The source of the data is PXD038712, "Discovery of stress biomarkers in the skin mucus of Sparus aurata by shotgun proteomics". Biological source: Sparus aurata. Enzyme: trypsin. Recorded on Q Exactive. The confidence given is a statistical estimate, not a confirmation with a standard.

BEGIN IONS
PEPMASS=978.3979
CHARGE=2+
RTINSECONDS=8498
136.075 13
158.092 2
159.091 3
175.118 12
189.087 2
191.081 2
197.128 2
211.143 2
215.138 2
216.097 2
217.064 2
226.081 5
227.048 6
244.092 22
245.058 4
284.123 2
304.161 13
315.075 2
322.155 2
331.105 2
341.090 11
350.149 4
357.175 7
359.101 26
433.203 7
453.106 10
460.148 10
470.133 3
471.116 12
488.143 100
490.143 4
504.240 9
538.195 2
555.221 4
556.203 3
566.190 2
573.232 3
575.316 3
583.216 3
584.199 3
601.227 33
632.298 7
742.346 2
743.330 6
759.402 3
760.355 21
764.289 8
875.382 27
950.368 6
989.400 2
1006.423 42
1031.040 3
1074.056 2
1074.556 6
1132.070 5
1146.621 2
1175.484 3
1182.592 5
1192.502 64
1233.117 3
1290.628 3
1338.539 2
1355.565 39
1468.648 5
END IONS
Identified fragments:
mz,ion
136.075,imm. Y
158.092,y1-NH3+
159.091,imm. W
175.118,y1+
216.097,int TN
217.064,a2+
226.081,int NE-H2O
227.048,b2-H2O+
244.092,int NE
245.058,b2+
304.161,y2+
322.155,int YW-CO
331.105,a3+
341.090,b3-H2O+
350.149,int YW
357.175,int NEL
359.101,b3+
433.203,y3+
460.148,a4+
470.133,b4-H2O+
471.116,b4-NH3+
488.143,b4+
504.240,y4+
573.232,a5+
583.216,b5-H2O+
584.199,b5-NH3+
601.227,b5+
632.298,y5+
742.346,y6-H2O+
743.330,y6-NH3+
760.355,y6+
764.289,b6+
875.382,y7+
950.368,b7+
989.400,y8-NH3+
1006.423,y8+
1175.484,y9-NH3+
1192.502,y9+
1338.539,y10-NH3+
1355.565,y10+
1468.648,y11+
ID: C[Pyro-carbamidomethyl]TNELYWMDQQAEER (confidence 0.75); else something else (confidence 0.25)
Neutral mass: 1954.781 Da